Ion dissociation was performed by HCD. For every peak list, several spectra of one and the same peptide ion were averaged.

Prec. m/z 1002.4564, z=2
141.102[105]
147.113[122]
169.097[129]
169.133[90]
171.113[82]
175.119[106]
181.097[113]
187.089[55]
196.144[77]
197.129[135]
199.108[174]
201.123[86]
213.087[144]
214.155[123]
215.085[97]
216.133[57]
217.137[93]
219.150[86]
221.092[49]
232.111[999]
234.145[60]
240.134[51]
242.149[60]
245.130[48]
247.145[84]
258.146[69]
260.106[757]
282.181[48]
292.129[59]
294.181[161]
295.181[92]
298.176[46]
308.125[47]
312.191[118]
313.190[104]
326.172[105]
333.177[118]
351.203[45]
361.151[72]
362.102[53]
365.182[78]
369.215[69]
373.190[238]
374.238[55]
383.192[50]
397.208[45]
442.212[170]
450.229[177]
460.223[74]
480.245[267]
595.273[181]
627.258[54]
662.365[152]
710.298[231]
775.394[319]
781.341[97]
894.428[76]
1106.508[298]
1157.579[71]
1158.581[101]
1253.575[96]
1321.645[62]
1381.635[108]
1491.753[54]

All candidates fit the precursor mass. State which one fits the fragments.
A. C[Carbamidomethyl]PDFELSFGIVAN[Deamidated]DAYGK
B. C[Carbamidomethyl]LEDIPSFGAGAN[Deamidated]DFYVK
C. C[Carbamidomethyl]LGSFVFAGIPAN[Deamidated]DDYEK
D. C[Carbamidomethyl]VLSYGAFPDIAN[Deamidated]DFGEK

D, that is, C[Carbamidomethyl]VLSYGAFPDIAN[Deamidated]DFGEK. b and y ions matched to peaks: 1 for A, 2 for B, 1 for C and 13 for D.

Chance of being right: 0.99
Interpreted peaks:
m/z 147.11: y1
m/z 201.12: int(LS)
m/z 213.09: int(PD)
m/z 217.14: int(FP-CO)
m/z 221.09: int(YG)
m/z 232.11: a2
m/z 245.13: int(FP)
m/z 258.15: y2-H2O
m/z 260.11: b2
m/z 292.13: int(YGA)
m/z 308.13: int(SYG)
m/z 326.17: int(PDI)
m/z 333.18: y3
m/z 373.19: b3
m/z 397.21: int(PDIA)
m/z 442.21: b4-H2O
m/z 460.22: b4
m/z 480.25: y4
m/z 595.27: y5
m/z 627.26: int(PDIAN[Deamidated]D)
m/z 710.30: y6
m/z 781.34: y7
m/z 894.43: y8
m/z 1106.51: y10
m/z 1253.58: y11
m/z 1381.64: y13